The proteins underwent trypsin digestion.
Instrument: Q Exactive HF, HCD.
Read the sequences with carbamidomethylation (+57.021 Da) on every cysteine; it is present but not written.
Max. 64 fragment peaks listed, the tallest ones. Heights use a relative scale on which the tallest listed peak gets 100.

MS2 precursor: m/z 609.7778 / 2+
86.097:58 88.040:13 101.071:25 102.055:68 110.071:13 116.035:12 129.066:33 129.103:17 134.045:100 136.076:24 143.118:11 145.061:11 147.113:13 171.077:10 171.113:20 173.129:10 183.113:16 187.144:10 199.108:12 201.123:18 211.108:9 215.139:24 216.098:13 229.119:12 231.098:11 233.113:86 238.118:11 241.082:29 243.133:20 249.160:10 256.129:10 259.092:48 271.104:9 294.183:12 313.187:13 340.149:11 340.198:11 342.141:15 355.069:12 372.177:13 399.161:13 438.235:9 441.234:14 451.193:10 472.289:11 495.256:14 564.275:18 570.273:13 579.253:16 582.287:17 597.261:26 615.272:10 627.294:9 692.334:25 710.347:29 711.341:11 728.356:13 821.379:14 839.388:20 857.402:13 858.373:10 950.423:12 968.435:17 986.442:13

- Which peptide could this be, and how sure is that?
  GASGSGPTIEEVD, 99%

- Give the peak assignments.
  134.045 -> y1 | 233.113 -> y2 | 102.055 -> imm. E | 86.097 -> imm. L/I | 259.092 -> int EE | 129.066 -> b2 | 710.347 -> b9-H2O | 241.082 -> int EE-H2O | 597.261 -> b8-H2O | 101.071 -> a2 | 215.139 -> int TI | 839.388 -> b10-H2O | 171.113 -> int PT-CO | 243.133 -> int IE | 201.123 -> int EV-CO | 968.435 -> b11-H2O | 342.141 -> b5-H2O | 441.234 -> int PTIE | 728.356 -> b9 | 216.098 -> b3 | 986.442 -> b11 | 88.040 -> imm. D | 857.402 -> b10 | 372.177 -> int IEE | 570.273 -> int PTIEE | 399.161 -> b6-H2O | 116.035 -> y1-H2O | 229.119 -> int EV | 199.108 -> int PT | 145.061 -> int SG | 231.098 -> int EE-CO | 238.118 -> int GPT-H2O | 615.272 -> b8 | 187.144 -> int TI-CO | 256.129 -> int GPT | 211.108 -> int EV-H2O

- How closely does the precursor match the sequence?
  Against the calculated m/z of 609.7779, the error is -0.1 ppm.